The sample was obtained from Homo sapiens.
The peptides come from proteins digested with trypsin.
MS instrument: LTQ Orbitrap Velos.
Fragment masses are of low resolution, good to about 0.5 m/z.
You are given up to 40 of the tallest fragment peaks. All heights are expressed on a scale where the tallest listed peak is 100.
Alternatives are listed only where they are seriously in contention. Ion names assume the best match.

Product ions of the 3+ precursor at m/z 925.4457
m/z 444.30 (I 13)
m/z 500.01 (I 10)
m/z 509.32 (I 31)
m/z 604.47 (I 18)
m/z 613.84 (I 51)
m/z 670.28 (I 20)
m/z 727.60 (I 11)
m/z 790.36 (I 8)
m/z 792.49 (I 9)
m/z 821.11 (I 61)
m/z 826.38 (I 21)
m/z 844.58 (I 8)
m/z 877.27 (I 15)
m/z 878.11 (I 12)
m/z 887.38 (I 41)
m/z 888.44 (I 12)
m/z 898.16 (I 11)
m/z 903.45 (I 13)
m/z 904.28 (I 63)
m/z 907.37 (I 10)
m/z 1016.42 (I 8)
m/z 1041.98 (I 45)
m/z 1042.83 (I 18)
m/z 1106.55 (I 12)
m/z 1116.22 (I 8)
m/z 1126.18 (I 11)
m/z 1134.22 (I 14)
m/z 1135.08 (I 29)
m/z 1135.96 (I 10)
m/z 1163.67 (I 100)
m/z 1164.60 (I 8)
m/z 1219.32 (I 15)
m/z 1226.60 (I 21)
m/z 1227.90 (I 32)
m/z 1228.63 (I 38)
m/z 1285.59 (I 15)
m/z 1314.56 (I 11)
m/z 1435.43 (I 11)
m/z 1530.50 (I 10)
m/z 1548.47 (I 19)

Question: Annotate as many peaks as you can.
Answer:
m/z 604.47: y(5)
m/z 790.36: y(7) +SV
m/z 887.38: y(8) +P
m/z 444.30: y(8)++
m/z 1016.42: y(9) +E
m/z 1226.60: y(11) +PL
m/z 613.84: y(11)++
m/z 670.28: y(12)++ +L
m/z 727.60: y(13)++ +D
m/z 792.49: y(14)++ +E
m/z 821.11: y(15)++ +G
m/z 877.27: y(16)++ +L
m/z 1041.98: y(19)++ +SEL
m/z 1106.55: y(20)++ +E
m/z 1135.08: y(21)++ +G
m/z 1163.67: y(22)++ +G
m/z 1227.90: y(23)++ +E
m/z 1285.59: y(24)++ +D
m/z 1314.56: y(25)++ +G
m/z 1134.22: b(11)
m/z 1435.43: b(14) +GED
m/z 1548.47: b(15) +L
m/z 1126.18: y(21)-H2O++
m/z 1116.22: b(11)-H2O
m/z 1530.50: b(15)-H2O
m/z 888.44: y(8) isotope

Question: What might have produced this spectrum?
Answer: M[Oxidation]GDEGGESELLGEDLPLEPSVTKAER
Confidence: 0.99

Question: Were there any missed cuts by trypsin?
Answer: It contains 1, located after K23.

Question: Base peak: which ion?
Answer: The peak at m/z 1163.67 is assigned to y(22)++, which represents the last 22 residues (GGESELLGEDLPLEPSVTKAER), charge 2+.